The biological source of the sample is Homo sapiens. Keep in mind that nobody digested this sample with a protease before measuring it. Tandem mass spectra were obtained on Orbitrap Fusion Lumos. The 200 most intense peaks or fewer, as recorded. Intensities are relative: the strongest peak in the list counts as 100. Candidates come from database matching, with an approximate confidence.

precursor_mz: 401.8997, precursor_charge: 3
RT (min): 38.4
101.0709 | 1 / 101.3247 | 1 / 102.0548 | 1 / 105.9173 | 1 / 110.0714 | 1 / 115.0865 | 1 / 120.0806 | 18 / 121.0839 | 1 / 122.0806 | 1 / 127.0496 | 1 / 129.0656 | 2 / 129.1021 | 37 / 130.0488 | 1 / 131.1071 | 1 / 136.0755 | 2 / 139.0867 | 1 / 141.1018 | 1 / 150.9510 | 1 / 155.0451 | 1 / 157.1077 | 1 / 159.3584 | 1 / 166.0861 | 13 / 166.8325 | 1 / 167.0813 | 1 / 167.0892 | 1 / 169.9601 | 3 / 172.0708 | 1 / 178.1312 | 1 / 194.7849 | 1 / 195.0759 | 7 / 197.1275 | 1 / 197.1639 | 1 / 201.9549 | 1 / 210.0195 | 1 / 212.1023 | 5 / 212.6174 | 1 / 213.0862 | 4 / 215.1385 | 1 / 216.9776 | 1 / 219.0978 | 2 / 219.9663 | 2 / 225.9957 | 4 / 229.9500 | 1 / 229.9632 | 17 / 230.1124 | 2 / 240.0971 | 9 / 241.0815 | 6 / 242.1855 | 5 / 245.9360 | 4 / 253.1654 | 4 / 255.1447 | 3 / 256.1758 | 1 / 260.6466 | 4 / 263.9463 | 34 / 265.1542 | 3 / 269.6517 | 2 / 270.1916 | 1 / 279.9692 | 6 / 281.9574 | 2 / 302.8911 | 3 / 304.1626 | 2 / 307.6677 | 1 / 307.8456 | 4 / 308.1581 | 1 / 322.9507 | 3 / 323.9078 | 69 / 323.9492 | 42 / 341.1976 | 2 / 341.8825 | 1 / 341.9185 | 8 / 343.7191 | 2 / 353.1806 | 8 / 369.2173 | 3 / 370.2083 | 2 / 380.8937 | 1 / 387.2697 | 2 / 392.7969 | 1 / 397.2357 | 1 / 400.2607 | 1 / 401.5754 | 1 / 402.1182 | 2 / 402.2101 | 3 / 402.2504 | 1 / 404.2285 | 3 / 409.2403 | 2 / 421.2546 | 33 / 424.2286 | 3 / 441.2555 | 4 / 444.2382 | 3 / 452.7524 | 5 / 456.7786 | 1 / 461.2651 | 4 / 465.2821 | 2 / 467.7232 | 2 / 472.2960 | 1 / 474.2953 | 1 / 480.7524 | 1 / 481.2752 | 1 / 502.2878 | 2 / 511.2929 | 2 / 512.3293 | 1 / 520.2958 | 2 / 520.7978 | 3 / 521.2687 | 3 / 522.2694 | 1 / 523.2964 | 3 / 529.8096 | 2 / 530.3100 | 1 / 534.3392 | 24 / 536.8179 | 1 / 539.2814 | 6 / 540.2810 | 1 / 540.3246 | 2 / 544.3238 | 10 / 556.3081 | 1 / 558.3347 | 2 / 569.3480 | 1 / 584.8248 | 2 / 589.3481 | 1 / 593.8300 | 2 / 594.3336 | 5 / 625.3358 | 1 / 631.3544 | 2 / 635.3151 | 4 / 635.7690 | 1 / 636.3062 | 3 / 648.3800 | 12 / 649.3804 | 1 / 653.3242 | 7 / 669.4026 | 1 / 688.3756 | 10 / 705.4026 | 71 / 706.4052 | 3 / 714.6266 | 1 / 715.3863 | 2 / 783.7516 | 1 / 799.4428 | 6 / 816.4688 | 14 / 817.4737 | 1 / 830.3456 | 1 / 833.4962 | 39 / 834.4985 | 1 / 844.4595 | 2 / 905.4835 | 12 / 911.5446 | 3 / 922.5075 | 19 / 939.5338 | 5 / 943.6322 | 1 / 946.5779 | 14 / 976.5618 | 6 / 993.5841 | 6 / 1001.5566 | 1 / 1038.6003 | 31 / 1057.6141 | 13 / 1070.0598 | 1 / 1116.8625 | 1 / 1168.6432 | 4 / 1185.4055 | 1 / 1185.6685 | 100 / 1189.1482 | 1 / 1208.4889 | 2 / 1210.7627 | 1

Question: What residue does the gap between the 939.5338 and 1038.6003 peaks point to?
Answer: Subtraction gives 99.0665, which matches the residue mass of valine (V) (99.0684).

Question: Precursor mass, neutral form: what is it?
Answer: 1202.677 Da, the result of (m/z minus 1.00728) times 3.

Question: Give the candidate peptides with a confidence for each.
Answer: QELKGNIRVF (0.99)

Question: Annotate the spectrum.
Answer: 705.4026 y6, 833.4962 y7, 421.2546 y3, 1038.6003 b9, 534.3392 y4, 922.5075 b8-17, 120.0806 immonium F, 946.5779 y8, 816.4688 y7-17, 166.0861 y1, 1057.6141 y9-18, 648.3800 y5, 688.3756 y6-17, 240.0971 b2-18, 353.1806 b3-18, 653.3242 b6-17, 539.2814 b5-17, 241.0815 b2-17, 242.1855 int LK, 939.5338 b8, 441.2555 int GNIR, 461.2651 b8-18^2+, 911.5446 a8, 265.1542 y2, 404.2285 y3-17, 706.4052 y6 iso1, 631.3544 y5-17, 269.6517 b5-18^2+, 465.2821 y8-17^2+, 230.1124 a2, 511.2929 b9-17^2+, 256.1758 int RV, 270.1916 int IR, 172.0708 int GN, 556.3081 b5, 481.2752 b4-18, 101.0709 a1, 834.4985 y7 iso1, 167.0892 y1 iso1, 817.4737 y7-17 iso1, 102.0548 immonium E, 649.3804 y5 iso1, 540.2810 b5-17 iso1, 121.0839 immonium F iso1

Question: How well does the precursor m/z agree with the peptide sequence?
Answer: Compared with the calculated m/z (401.8997), the error amounts to +0.1 ppm.

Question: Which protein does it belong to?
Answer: Kinesin-like protein KIFC1 (KIFC1, Q9BW19), residues 305 to 314.

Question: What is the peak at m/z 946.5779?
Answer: Identity of m/z 946.5779: y8 - the last 8 residues (LKGNIRVF), charge 1+.